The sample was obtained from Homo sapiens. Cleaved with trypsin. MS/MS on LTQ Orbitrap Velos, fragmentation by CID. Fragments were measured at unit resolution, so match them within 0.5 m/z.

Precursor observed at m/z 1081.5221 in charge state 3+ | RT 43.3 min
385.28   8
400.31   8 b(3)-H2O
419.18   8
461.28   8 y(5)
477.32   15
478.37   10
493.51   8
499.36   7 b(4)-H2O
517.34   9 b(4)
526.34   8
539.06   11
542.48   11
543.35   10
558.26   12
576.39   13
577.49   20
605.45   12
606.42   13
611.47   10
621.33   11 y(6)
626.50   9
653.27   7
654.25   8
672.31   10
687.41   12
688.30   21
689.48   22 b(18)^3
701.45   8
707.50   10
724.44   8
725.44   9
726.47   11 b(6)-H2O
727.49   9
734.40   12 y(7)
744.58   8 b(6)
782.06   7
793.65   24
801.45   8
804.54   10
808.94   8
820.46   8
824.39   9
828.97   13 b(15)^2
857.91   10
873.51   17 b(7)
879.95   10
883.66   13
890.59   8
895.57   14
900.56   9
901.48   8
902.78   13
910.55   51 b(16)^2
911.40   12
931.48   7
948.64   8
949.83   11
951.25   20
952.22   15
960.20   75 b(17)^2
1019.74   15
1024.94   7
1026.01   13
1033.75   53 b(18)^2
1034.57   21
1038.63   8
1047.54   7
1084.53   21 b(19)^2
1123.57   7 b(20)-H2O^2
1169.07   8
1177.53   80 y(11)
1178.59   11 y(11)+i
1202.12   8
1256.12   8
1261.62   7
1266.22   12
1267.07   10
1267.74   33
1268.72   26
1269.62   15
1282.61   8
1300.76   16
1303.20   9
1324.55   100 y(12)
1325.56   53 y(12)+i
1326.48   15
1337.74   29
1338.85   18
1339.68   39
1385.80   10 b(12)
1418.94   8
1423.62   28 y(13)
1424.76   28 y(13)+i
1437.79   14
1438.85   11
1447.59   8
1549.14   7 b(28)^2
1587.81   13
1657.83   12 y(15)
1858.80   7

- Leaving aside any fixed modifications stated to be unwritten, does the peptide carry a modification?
  Yes: carbamidomethylation on C1 and carbamidomethylation on C24.

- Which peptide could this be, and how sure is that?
  C(+57.02)KEVKVEKPTADAEAYVFTPNMIC(+57.02)AGGEK
Est. probability: 0.99

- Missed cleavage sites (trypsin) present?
  n = 2; after K2 and K5.

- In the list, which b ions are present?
  b4, b6, b7, b12, b15, b16, b17, b18, b19 and b28.

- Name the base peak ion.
  The peak at m/z 1324.55 belongs to y(12), i.e. the last 12 residues (FTPNMICAGGEK), charge 1+.

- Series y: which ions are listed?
  y5, y6, y7, y11, y12, y13 and y15.